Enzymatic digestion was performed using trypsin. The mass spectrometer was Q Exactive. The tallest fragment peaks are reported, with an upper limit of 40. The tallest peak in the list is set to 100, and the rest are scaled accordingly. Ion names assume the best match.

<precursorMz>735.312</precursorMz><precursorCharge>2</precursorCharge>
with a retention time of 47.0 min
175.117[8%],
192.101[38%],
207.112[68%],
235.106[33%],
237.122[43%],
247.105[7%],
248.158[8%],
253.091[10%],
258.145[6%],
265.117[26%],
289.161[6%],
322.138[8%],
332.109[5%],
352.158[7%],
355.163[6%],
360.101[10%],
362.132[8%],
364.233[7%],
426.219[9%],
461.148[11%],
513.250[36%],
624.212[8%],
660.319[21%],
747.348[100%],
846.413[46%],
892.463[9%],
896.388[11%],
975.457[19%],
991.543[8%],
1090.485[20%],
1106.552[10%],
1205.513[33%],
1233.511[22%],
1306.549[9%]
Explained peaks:
y6	747.348
internal SF-CO	207.112
y7	846.413
a2	237.122
y4	513.250
y10	1205.513
internal SF	235.106
b2	265.117
y5	660.319
y9	1090.485
y8	975.457
internal TDDE	461.148
internal DDE	360.101
y11	1306.549
y3	426.219
y1	175.117
b5	624.212
b3-H2O	362.132
internal SFS	322.138
b2-H2O	247.105
y2	289.161
internal TDD	332.109
Peptide: YTDDEVSFSHNR [0.90]
Modifications: none | Molecular formula: C62H88N18O24 | Calculated mass: 1468.6219 Da | Matched intensity: 79% | Bond coverage: 11 of 11 | Measured neutral mass: 1468.609 Da | Order not shown by the fragments: none